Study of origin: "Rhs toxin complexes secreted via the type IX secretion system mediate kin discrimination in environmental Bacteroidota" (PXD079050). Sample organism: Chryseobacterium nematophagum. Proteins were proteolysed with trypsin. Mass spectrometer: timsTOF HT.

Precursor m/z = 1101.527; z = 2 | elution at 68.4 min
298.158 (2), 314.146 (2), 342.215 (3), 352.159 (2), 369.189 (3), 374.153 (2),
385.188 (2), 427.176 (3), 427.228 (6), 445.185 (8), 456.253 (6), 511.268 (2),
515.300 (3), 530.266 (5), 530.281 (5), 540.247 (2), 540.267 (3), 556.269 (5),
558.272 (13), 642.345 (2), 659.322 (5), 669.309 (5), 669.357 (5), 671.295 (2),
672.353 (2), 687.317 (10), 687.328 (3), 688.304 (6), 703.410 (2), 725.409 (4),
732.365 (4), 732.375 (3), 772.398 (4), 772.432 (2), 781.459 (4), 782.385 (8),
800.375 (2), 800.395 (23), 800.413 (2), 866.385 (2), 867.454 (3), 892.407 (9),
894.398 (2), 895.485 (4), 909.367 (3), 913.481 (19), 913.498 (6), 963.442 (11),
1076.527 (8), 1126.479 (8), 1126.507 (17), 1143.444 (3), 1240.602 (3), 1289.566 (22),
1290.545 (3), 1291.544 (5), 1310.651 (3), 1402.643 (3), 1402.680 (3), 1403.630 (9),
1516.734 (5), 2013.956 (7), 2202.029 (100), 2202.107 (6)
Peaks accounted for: y4 at 456.25, y6 +EF at 732.37, y7 +C[+57.0215] at 892.41, y8 +A at 963.44, y9 +Y at 1126.51, y10 +Y at 1289.57, y11 +I at 1402.64, y18 at 2013.96, b5 at 374.15, b6 +A at 445.19, b7 +L at 558.27, b8 +E at 687.32, b9 +L at 800.40, b10 +I at 913.48, b11 +Y at 1076.53, b13 +YA at 1310.65, b6-H2O at 427.18, b7-H2O at 540.27, b8-H2O at 669.31, b9-H2O at 782.39, b10-H2O at 895.49, a8 at 659.32, a9 at 772.40, precursor at 2202.03
Leading candidate: MGGAGALELIYYAC[+57.0215]EFTHAK - near certain
PTMs: carbamidomethylation on C14 | Formula: C99H148N24O29S2 | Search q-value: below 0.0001 | Measured neutral mass: 2201.039 Da | Order taken from the database: M1-G2, G3-G5, E15-F16, T17-K20